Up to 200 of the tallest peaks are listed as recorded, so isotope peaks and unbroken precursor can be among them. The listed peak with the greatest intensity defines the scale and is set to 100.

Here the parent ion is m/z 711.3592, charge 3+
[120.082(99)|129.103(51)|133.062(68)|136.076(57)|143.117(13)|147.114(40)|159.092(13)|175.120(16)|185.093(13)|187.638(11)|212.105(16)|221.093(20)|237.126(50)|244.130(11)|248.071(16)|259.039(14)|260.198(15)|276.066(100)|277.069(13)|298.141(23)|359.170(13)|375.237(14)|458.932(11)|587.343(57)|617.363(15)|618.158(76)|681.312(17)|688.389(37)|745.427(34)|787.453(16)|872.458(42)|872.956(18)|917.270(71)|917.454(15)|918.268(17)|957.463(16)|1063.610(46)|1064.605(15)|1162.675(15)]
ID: DC(cam)LSGWGGHVYIVTPTEIK
Chance of being right: 99%
Theoretical neutral mass: 2131.0408 Da; Precursor error: +7.0 ppm; Matched intensity: 46%; Cleavages seen: 9 of 18; Precursor neutral mass: 2131.056 Da
Peak labels:
y1-H2O	129.103
imm. Y	136.076
y1	147.114
imm. W	159.092
a2	248.071
y2	260.198
b2	276.066
b2 isotope	277.069
y5	587.343
y6	688.389
y7	787.453
y16++	872.458
y16++ isotope	872.956
y9	1063.610
y9 isotope	1064.605
y10	1162.675

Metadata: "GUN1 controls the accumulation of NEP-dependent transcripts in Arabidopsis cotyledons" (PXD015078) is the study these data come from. Taxonomy: Arabidopsis thaliana. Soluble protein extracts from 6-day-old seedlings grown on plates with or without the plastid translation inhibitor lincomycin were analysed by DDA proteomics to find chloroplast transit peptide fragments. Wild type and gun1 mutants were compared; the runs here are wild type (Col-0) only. Experimental condition: strain: Col-0; genotype: wild type; material: seedlings (cotyledons); treatment: lincomycin; time: 6 days after sowing; extract: soluble protein fraction. Digestion was done with trypsin. The mass spectrometer used for acquisition was Q Exactive.